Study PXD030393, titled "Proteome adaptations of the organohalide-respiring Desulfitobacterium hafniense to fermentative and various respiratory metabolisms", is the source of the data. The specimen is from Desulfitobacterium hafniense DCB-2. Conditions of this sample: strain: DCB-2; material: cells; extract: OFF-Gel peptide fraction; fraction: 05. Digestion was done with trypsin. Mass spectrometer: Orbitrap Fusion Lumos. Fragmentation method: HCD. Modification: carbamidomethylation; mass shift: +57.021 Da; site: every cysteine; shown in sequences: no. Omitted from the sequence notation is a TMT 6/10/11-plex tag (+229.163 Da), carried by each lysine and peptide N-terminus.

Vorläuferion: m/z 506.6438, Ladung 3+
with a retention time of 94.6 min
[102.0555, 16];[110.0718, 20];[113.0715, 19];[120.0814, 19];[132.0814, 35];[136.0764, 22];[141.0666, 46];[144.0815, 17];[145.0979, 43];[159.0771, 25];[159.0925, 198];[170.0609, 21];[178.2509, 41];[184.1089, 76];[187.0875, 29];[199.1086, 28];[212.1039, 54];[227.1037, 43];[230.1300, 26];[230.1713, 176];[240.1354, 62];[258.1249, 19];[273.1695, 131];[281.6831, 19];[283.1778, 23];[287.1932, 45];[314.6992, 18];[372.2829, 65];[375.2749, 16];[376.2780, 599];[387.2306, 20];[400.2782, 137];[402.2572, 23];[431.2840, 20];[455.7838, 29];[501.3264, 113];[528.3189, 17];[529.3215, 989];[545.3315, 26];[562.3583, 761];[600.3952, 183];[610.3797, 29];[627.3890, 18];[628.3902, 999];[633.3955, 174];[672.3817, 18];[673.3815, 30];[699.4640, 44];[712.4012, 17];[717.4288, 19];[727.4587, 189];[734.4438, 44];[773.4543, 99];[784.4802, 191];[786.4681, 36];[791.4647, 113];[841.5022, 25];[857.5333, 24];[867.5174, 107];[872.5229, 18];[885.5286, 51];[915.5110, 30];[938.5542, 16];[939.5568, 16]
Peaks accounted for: 376.2780 is y1 +K | 562.3583 is y2 +W | 281.6831 is y2^2+ | 633.3955 is y3 +A | 734.4438 is y4 +T | 791.4647 is y5 +G | 287.1932 is b1 +G | 400.2782 is b2 +I | 529.3215 is b3 +E | 628.3902 is b4 +V | 727.4587 is b5 +V | 784.4802 is b6 +G | 885.5286 is b7 +T | 545.3315 is y2-NH3 | 273.1695 is y2-NH3^2+ | 773.4543 is y5-H2O | 387.2306 is y5-H2O^2+ | 872.5229 is y6-H2O | 610.3797 is b4-H2O | 867.5174 is b7-H2O | 938.5542 is b8-H2O | 372.2829 is a2 | 501.3264 is a3 | 600.3952 is a4 | 699.4640 is a5 | 857.5333 is a7 | 141.0666 is internal GT-H2O | 159.0771 is internal GT | 230.1300 is internal AW-CO | 258.1249 is internal AW | 102.0555 is immonium E | 159.0925 is immonium W | 230.1713 is tag ion | 939.5568 is b8-H2O isotope
Rank 1: GIEVVGTAWK
Confidence: 0.99
Elemental formula: C65[13C]8H118N14[15N]2O18; Explained intensity: 87%; Cleavages seen: 9 of 9; From protein: Corrinoid protein DSY3155 (DSY3155, Q24SP8); Observed mass: 1516.910 Da; Residues the ladder does not order: none